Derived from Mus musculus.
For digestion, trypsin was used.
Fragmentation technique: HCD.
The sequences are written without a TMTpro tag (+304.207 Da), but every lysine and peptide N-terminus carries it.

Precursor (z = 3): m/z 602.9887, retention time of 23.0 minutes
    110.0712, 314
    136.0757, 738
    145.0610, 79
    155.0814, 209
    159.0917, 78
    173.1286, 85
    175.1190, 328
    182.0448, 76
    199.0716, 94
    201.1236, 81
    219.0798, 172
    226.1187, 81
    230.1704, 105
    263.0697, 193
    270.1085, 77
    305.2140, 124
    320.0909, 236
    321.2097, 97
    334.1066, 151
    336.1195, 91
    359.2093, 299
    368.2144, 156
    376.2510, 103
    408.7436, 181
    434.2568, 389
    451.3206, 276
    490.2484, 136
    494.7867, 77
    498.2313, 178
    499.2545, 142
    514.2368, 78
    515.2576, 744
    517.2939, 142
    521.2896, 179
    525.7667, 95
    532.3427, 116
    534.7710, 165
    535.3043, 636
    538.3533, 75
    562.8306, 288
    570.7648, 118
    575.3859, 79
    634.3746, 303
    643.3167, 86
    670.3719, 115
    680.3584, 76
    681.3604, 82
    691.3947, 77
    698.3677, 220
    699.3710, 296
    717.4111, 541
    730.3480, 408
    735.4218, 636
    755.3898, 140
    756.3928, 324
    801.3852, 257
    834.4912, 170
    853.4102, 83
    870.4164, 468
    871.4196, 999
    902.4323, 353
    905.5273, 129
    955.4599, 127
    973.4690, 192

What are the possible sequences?
ESLTVATASQPGADR
Certainty: secure

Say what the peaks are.
- 175.1190: y1
- 226.1187: internal-PGA
- 305.2140: cleaved tag
- 434.2568: b1
- 498.2313: y5-NH3
- 515.2576: y5
- 521.2896: b2
- 634.3746: b3
- 643.3167: y6
- 717.4111: b4-H2O
- 730.3480: y7
- 735.4218: b4
- 801.3852: y8
- 834.4912: b5
- 902.4323: y9
- 905.5273: b6
- 955.4599: y10-H2O
- 973.4690: y10